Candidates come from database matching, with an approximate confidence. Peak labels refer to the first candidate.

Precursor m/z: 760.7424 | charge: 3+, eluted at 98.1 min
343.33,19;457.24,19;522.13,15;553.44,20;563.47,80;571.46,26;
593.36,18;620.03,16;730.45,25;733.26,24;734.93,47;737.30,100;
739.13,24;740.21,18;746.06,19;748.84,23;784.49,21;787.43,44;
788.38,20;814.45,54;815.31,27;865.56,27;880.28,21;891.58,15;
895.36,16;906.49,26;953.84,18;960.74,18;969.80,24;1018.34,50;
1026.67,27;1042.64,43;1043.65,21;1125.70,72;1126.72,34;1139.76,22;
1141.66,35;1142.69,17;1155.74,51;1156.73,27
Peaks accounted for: 343.33 b1, 563.47 y10^2, 571.46 y15^3, 593.36 y5, 620.03 y11^2, 730.45 y6, 748.84 y13^2, 784.49 b5, 787.43 y7, 788.38 y7 13C, 880.28 b14^2, 953.84 b15^2, 960.74 y17-H2O^2, 969.80 y17^2, 1018.34 b16^2, 1042.64 b7, 1043.65 b7 13C, 1125.70 y10, 1126.72 y10 13C, 1155.74 b8, 1156.73 b8 13C
First choice: [TMT6plex]-IP[Oxidation]LSQEEIPLQGHAFEAR
Certainty: toss-up, 60%

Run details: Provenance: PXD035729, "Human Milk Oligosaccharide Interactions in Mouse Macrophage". The material is from Mus musculus. Experimental condition: strain: RAW 264.7; material: macrophage cells; extract: streptavidin enrichment of probe-crosslinked proteins. The digestion used trypsin. The method of fragmentation was CID. The fragment scans are low resolution (about ±0.5 m/z).